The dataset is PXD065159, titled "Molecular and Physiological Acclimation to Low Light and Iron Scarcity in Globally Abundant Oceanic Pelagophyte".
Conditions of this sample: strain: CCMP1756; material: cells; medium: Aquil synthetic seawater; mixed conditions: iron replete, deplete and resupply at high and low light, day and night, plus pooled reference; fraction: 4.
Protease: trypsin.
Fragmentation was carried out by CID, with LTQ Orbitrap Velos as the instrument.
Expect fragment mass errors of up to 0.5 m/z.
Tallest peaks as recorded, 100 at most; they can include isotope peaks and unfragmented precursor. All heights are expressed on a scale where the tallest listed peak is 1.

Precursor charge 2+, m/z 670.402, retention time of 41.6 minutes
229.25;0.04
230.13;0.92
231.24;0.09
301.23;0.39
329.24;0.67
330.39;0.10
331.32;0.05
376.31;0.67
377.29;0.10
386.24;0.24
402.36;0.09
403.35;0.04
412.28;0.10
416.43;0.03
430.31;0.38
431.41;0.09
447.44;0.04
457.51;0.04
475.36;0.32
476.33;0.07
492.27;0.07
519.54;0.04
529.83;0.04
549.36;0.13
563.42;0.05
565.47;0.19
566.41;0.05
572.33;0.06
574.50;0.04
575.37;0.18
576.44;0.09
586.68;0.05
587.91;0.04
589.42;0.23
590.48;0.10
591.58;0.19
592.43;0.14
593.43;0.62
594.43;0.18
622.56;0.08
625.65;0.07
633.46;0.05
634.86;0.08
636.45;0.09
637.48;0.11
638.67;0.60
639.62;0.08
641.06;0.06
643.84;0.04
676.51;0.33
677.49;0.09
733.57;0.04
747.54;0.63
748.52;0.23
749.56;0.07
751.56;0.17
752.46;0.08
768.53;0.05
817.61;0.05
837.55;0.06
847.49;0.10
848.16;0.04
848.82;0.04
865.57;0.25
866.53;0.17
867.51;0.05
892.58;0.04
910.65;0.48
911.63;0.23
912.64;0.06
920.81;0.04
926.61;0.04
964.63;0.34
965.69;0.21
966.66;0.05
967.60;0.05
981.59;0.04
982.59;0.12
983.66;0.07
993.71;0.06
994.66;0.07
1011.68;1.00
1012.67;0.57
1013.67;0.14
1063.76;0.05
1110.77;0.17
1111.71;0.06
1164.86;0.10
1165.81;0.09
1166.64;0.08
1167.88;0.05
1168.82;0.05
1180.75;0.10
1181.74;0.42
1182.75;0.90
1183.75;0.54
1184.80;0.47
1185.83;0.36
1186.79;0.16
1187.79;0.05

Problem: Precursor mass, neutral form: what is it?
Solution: From (m/z − 1.00728) × 2 we get 1338.789 Da.

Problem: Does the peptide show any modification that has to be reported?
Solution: Yes. Modification(s): a TMT 6/10/11-plex tag on the N-terminus and a TMT 6/10/11-plex tag on K8.

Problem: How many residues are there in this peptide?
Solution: The peptide has 8 residues.

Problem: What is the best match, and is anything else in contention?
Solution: [+229.1629]-VTYASNVK[+229.1629]
Confidence: 0.99

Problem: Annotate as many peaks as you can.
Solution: 376.31 = y1 | 475.36 = y2 | 589.42 = y3 | 676.51 = y4 | 747.54 = y5 | 910.65 = y6 | 1011.68 = y7 | 329.24 = b1 | 430.31 = b2 | 593.43 = b3 | 751.56 = b5 | 865.57 = b6 | 964.63 = b7 | 892.58 = y6-H2O | 993.71 = y7-H2O | 994.66 = y7-NH3 | 412.28 = b2-H2O | 575.37 = b3-H2O | 733.57 = b5-H2O | 847.49 = b6-H2O | 301.23 = a1 | 402.36 = a2 | 565.47 = a3 | 636.45 = a4 | 837.55 = a6 | 377.29 = y1 M+1 | 431.41 = b2 M+1 | 476.33 = y2 M+1 | 576.44 = b3-H2O M+1 | 590.48 = y3 M+1 | 594.43 = b3 M+1 | 677.49 = y4 M+1 | 748.52 = y5 M+1 | 752.46 = b5 M+1 | 866.53 = b6 M+1 | 911.63 = y6 M+1 | 965.69 = b7 M+1 | 1012.67 = y7 M+1

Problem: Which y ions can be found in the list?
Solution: y1, y2, y3, y4, y5, y6 and y7.